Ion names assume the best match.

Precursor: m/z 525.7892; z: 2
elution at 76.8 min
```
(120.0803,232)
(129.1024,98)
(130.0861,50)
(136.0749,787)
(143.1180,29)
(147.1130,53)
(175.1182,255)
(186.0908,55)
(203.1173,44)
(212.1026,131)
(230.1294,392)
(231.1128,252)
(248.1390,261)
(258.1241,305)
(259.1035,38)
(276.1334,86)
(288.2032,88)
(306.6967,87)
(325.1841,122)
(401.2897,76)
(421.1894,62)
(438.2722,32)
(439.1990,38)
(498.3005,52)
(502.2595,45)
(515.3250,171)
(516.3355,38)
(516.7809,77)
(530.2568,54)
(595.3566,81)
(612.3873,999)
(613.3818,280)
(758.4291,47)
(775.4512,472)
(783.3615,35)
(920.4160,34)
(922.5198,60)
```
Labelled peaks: y1 +R 175.1182, y2 +I 288.2032, y3 +L 401.2897, y4 +N 515.3250, y5 +P 612.3873, y5++ 306.6967, y6 +Y 775.4512, y7 +F 922.5198, b2 +QF 276.1334, b3 +Y 439.1990, y4-NH3 498.3005, y5-NH3 595.3566, y6-NH3 758.4291, b2-H2O 258.1241, b2-NH3 259.1035, b3-H2O 421.1894, a2 248.1390, p-H2O++ 516.7809, internal-PN 212.1026, internal-PNLI 438.2722, Imm-F 120.0803, Imm-Y 136.0749
Proposed peptide: QFYPNLIR
Match probability: 99%
Not ruled out: none
Elemental formula: C50H75N13O12 | Calculated mass: 1049.5658 Da | Explained intensity: 74% | Source protein: Methanethiol oxidase (Selenbp1, Q8VIF7) | Location: 412-419

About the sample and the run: The sample was prepared from Rattus norvegicus. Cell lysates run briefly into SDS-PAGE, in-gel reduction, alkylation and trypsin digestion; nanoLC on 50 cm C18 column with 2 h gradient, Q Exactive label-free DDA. enzyme=trypsin. Spectra were acquired on Q Exactive.